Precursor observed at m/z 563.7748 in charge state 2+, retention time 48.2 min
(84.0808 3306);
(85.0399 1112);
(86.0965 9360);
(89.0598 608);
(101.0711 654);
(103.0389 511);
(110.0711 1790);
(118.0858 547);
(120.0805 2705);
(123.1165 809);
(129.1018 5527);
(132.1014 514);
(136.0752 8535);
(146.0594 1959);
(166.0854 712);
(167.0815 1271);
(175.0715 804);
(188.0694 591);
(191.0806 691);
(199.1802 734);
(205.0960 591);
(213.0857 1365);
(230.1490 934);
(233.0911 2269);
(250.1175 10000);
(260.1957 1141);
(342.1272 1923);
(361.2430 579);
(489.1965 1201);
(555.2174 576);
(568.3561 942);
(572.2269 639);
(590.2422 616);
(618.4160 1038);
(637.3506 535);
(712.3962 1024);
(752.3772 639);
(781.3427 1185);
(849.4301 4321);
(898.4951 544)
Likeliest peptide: NYPDEFTKL (near certain)
Formula: C52H75N11O17
Bond coverage: 6 of 8
Source protein: Neurofibromin (NF1, P21359)
Organism: Homo sapiens
Precursor neutral mass: 1125.535 Da
Order not fixed by the main ion series: N1-Y2, E5-F6
Matched peaks:
(84.0808 3306) immonium K-NH3;
(85.0399 1112) ?;
(86.0965 9360) immonium L/I;
(89.0598 608) ?;
(101.0711 654) ?;
(103.0389 511) ?;
(110.0711 1790) ?;
(118.0858 547) ?;
(120.0805 2705) immonium F;
(123.1165 809) ?;
(129.1018 5527) ?;
(132.1014 514) y_1+;
(136.0752 8535) immonium Y;
(146.0594 1959) ?;
(166.0854 712) ?;
(167.0815 1271) ?;
(175.0715 804) ?;
(188.0694 591) ?;
(191.0806 691) ?;
(199.1802 734) ?;
(205.0960 591) ?;
(213.0857 1365) PD internal;
(230.1490 934) TK internal;
(233.0911 2269) ?;
(250.1175 10000) a_2+;
(260.1957 1141) y_2+;
(342.1272 1923) PDE internal;
(361.2430 579) y_3+;
(489.1965 1201) PDEF internal;
(555.2174 576) ?;
(568.3561 942) ?;
(572.2269 639) ?;
(590.2422 616) PDEFT internal;
(618.4160 1038) ?;
(637.3506 535) y_5+;
(712.3962 1024) ?;
(752.3772 639) y_6+;
(781.3427 1185) ?;
(849.4301 4321) y_7+;
(898.4951 544) ?

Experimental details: In terms of species, the sample is from Homo sapiens. HLA class I complexes immunoprecipitated from cells with W6/32 antibody; bound peptides eluted and analysed by LC-MS/MS on a Q Exactive. The workflow contained no protease digestion step. Instrument: Q Exactive.